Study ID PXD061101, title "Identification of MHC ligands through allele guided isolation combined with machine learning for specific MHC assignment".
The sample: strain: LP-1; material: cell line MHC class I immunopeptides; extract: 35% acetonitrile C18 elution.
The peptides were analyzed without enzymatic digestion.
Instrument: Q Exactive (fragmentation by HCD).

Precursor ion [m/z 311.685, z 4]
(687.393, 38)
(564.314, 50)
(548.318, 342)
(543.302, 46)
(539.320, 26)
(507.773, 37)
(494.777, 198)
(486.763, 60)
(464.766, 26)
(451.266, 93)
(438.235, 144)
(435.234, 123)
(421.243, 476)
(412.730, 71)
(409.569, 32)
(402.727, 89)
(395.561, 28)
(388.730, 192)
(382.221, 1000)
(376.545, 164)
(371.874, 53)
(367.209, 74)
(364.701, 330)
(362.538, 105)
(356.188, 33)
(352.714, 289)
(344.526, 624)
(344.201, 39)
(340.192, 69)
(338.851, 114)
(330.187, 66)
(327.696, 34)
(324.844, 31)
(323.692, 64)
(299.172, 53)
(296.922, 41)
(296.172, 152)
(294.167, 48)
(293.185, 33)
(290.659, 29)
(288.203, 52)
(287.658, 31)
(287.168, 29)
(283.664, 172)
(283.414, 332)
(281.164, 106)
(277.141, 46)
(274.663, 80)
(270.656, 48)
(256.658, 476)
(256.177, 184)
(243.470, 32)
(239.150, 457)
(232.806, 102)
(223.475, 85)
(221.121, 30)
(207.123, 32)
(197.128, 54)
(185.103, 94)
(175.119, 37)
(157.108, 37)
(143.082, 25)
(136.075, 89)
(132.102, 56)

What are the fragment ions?
132.10 y1 | 136.08 Imm-Y | 232.81 b5^3 | 239.15 b2-NH3 | 256.18 b2 | 270.66 b4^2 | 274.66 y4^2 | 281.16 y6^3 | 288.20 y2 | 294.17 HR internal | 330.19 y7^3 | 340.19 b5-NH3^2 | 344.20 y5-NH3^2 | 352.71 y5^2 | 382.22 y8^3 | 412.73 y6-NH3^2 | 421.24 y6^2 | 451.27 y3 | 494.78 y7^2 | 548.32 y4 | 564.31 y8-NH3^2 | 687.39 y5-NH3

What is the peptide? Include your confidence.
VRFHRPYRL [99%]

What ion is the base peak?
That peak, m/z 382.221, is y8^3: the last 8 residues (RFHRPYRL), charge 3+.

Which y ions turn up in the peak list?
y1, y2, y3, y4, y5, y6, y7 and y8.